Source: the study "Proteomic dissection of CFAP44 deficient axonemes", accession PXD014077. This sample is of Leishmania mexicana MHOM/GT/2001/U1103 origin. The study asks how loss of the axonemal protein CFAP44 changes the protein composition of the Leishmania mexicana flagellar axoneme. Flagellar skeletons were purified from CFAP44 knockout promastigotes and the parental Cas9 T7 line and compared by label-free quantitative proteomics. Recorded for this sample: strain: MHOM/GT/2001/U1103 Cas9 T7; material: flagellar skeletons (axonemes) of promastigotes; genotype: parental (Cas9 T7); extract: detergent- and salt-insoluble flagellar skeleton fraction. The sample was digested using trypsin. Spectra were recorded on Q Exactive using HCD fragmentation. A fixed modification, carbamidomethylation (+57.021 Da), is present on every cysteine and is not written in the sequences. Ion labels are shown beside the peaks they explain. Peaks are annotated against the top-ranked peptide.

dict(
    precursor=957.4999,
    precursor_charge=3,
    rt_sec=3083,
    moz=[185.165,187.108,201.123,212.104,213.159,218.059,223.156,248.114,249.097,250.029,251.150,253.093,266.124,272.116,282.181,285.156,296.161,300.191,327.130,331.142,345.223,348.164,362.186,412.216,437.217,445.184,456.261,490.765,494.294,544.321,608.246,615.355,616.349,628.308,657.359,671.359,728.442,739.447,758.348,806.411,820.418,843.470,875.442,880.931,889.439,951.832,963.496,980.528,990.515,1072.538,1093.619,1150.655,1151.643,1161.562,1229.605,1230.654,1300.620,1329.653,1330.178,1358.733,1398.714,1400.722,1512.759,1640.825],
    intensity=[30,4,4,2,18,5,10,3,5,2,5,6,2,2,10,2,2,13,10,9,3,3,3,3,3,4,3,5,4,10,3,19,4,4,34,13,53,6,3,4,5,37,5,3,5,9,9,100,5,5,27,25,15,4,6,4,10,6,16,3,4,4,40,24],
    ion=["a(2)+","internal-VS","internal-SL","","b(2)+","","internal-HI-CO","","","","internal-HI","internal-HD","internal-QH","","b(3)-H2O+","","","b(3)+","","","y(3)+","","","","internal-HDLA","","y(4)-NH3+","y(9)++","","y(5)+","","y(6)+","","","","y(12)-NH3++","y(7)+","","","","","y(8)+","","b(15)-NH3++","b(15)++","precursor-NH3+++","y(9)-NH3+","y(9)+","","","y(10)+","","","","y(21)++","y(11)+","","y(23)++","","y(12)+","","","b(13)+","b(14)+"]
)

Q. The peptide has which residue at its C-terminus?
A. Arginine (R)

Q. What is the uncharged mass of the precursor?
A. 2869.478 Da; that is (m/z − 1.00728) times 3.

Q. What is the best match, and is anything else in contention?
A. LVSLTQQDREQVDQHIHDLAAQGLR, firm